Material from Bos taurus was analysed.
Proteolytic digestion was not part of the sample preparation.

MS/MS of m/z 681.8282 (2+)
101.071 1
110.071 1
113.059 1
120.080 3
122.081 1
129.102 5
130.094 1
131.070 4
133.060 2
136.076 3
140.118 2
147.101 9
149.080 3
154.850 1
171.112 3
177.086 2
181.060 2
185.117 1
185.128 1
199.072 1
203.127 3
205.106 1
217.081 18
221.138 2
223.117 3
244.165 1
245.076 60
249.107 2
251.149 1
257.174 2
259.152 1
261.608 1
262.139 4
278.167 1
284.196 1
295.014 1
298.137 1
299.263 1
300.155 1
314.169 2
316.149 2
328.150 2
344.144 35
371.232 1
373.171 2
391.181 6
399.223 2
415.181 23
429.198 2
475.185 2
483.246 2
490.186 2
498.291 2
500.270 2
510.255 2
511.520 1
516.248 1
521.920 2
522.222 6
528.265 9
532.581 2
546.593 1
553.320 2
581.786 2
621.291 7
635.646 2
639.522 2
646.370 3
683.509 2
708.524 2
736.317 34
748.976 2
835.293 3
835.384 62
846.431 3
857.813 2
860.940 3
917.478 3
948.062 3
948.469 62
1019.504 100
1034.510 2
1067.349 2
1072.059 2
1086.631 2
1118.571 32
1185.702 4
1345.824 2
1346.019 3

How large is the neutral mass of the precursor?
Subtract 1.00728 from the m/z and multiply the result by 2: 1361.642 Da.

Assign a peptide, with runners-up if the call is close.
#1 DEVALVDVMEDK 99%

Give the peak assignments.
[(262.139, "y2"), (391.181, "y3"), (522.222, "y4"), (621.291, "y5"), (736.317, "y6"), (835.384, "y7"), (948.469, "y8"), (1019.504, "y9"), (510.255, "y9 2+"), (1118.571, "y10"), (245.076, "b2"), (344.144, "b3"), (415.181, "b4"), (528.265, "b5"), (129.102, "y1-H2O"), (373.171, "y3-H2O"), (217.081, "a2"), (316.149, "a3"), (500.270, "a5"), (171.112, "VA internal"), (185.128, "AL internal"), (284.196, "VAL internal"), (300.155, "EVA internal"), (314.169, "VDV internal"), (399.223, "ALVD internal"), (475.185, "DVME internal")]

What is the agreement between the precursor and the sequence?
m/z calculated: 681.8265. Resulting error: +2.5 ppm.

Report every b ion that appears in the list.
b2, b3, b4 and b5.

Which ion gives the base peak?
The signal at m/z 1019.504 is annotated y9: the last 9 residues (ALVDVMEDK), charge 1+.

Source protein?
L-lactate dehydrogenase A chain (LDHA, P19858), residues 46 to 57.